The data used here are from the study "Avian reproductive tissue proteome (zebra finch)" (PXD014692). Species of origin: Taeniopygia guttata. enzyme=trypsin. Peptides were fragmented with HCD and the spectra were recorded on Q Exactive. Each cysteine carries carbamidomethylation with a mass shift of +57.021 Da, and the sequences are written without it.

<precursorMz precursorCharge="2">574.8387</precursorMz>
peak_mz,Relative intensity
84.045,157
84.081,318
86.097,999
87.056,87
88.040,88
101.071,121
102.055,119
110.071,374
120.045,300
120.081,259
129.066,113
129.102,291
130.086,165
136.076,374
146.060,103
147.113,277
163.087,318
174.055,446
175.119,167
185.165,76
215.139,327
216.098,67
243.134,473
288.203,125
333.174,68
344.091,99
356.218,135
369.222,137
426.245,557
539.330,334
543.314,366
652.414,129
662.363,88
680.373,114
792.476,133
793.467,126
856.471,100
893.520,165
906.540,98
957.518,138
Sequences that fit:
1) LELLHPLGEK (confidence 99%)
Molecular formula: C53H89N13O15; Calculated mass: 1147.6601 Da; Precursor error: +2.4 ppm; Intensity explained: 49%; Bond coverage: 6 of 9; Protein: Methylmalonyl-CoA epimerase, mitochondrial (MCEE, A0A674GKR8); Residues: 120-129; Neutral mass: 1147.663 Da; Order taken from the database: L1-E2, P6-L7, G8-E9
Assignments:
84.045 → Imm-E-H2O
84.081 → Imm-K-NH3
86.097 → Imm-L/I
102.055 → Imm-E
110.071 → Imm-H
129.102 → y1-H2O
130.086 → y1-NH3
147.113 → y1
215.139 → a2
243.134 → b2
333.174 → y3
356.218 → b3
543.314 → y5
662.363 → y6-H2O
680.373 → y6
906.540 → y8